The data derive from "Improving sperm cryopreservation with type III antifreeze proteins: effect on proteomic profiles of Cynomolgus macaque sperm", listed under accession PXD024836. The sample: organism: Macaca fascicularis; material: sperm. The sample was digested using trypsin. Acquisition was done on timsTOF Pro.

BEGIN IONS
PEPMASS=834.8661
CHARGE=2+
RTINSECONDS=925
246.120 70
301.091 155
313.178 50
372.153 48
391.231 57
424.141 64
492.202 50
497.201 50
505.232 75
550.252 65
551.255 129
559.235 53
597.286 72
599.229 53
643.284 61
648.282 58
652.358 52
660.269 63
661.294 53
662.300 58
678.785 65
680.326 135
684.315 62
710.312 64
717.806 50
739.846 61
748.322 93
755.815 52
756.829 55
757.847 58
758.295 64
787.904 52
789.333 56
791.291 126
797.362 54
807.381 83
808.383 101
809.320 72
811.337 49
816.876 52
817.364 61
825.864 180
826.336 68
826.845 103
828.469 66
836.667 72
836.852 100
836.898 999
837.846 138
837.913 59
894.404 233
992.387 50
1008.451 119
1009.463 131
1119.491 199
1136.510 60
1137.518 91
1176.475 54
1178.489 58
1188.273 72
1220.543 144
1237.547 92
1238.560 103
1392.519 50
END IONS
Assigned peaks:
391.231: y3+
551.255: y4+
807.381: y6+
894.404: y7+
1008.451: y8+
1136.510: y9+
1237.547: y10+
661.294: b6+
662.300: y5-NH3+
1119.491: y9-NH3+
1220.543: y10-NH3+
797.362: y13-H2O++
301.091: b3-H2O+
643.284: b6-H2O+
758.295: b7-NH3+
1392.519: b12-NH3+
825.864: prec-H2O++
1238.560: y10+ 13C
Assignment: GTC[Carbamidomethyl]ITQNSQQC[Carbamidomethyl]MLK (90%)
Molecular formula: C65H113N21O24S3
Monoisotopic mass: 1667.7429 Da
Error: -15.2 ppm
Bond coverage: 7 of 13
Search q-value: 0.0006
Measured neutral mass: 1667.718 Da
Order not shown by the fragments: G1-I4, M12-K14